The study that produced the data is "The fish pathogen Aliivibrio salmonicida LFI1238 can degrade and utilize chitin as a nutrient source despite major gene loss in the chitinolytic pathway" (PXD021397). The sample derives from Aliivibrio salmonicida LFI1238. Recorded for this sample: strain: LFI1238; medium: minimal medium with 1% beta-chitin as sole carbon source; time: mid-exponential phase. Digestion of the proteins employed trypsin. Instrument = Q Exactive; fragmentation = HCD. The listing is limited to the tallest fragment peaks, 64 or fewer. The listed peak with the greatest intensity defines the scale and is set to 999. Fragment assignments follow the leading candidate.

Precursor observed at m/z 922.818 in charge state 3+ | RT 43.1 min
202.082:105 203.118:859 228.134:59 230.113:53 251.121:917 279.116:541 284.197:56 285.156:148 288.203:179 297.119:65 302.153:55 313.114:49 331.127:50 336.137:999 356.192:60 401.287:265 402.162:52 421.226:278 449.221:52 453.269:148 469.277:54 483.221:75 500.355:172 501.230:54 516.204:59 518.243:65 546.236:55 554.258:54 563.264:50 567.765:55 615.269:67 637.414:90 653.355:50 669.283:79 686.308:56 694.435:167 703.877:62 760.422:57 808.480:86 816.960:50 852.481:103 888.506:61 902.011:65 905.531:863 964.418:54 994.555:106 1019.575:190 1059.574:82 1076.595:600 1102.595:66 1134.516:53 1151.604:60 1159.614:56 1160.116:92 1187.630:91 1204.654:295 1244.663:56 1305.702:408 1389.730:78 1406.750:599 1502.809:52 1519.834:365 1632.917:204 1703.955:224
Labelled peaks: 202.082 [internal-NS], 228.134 [internal-IN], 230.113 [internal-TQ], 251.121 [a2], 279.116 [b2], 284.197 [internal-VAL], 285.156 [internal-GIN], 288.203 [y2], 302.153 [internal-MGI], 313.114 [internal-NSE-H2O], 331.127 [internal-NSE], 336.137 [b3], 356.192 [internal-GQVA], 401.287 [y3], 402.162 [internal-SEGQ], 421.226 [a4], 449.221 [b4], 453.269 [y8(2+)], 500.355 [y4], 546.236 [b5-NH3], 563.264 [b5], 637.414 [y5], 653.355 [y12(2+)], 694.435 [y6], 703.877 [y13(2+)], 760.422 [y14(2+)], 808.480 [y7], 816.960 [y15(2+)], 852.481 [y16(2+)], 888.506 [y8-NH3], 902.011 [y17(2+)], 905.531 [y8], 964.418 [b9], 994.555 [y19(2+)], 1019.575 [y9], 1059.574 [y10-NH3], 1076.595 [y10], 1102.595 [y21(2+)], 1134.516 [b11], 1159.614 [y22(2+)], 1160.116 [y22(2+) isotope], 1187.630 [y11-NH3], 1204.654 [y11], 1244.663 [y24(2+)], 1305.702 [y12], 1389.730 [y13-NH3], 1406.750 [y13], 1502.809 [y14-NH3], 1519.834 [y14], 1632.917 [y15], 1703.955 [y16]
Leading candidate: FMGINSEGQVALLTTQGNPNGHVILR (99%)
Calculated mass: 2765.4283 Da | Explained intensity: 86% | Bond coverage: 21 of 25 | Measured neutral mass: 2765.432 Da